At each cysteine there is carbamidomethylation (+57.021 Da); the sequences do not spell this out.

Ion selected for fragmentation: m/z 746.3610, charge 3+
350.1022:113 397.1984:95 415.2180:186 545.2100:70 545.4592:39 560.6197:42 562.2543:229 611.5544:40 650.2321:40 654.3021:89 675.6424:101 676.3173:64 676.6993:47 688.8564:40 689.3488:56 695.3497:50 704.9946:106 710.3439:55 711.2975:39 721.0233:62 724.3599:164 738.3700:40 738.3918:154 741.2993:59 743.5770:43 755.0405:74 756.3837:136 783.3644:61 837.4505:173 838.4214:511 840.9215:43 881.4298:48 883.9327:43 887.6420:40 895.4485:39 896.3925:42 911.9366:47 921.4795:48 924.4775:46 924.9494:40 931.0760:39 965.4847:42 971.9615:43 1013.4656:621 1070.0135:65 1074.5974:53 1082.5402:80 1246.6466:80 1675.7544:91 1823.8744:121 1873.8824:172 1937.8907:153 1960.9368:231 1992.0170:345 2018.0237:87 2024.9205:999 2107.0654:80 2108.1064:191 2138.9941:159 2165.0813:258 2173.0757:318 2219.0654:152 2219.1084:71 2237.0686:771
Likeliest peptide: VLSDM(ox)PMAMTAHVVYTAIDR [probable]
Mods: oxidation on M5; Calculated mass: 2236.0690 Da; Mass error: -3.5 ppm; Source protein: beta-N-acetylhexosaminidase (CCNA_02085, A0A0H3C9G9); Location: 212-231; Organism: Caulobacter vibrioides; Precursor neutral mass: 2236.061 Da; Order not shown by the fragments: V1-L2, P6-M7, M9-V13, Y15-R20
Fragment annotation: y18 (2024.92) | p (2237.07) | y15++ (838.42) | y18-CH4SO (1960.94) | b5 (562.25) | b4 (415.22) | y7 (837.45) | y17-CH4SO (1873.88) | y13++ (724.36) | y17 (1937.89) | int. SDM(ox) (350.10) | y18+++ (675.64) | y16++ (911.94) | y12++ (688.86) | y6 (738.37)

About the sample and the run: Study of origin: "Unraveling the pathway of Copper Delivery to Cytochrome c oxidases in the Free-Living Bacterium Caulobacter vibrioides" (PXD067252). Species sampled: Caulobacter vibrioides NA1000. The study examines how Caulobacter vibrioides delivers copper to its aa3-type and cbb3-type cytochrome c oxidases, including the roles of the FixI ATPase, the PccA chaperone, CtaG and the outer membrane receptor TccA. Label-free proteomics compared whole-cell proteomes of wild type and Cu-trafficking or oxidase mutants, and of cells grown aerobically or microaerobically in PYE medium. Recorded for this sample: strain: NA1000; material: whole cells. Digested with trypsin. Tandem mass spectra were obtained on timsTOF Pro.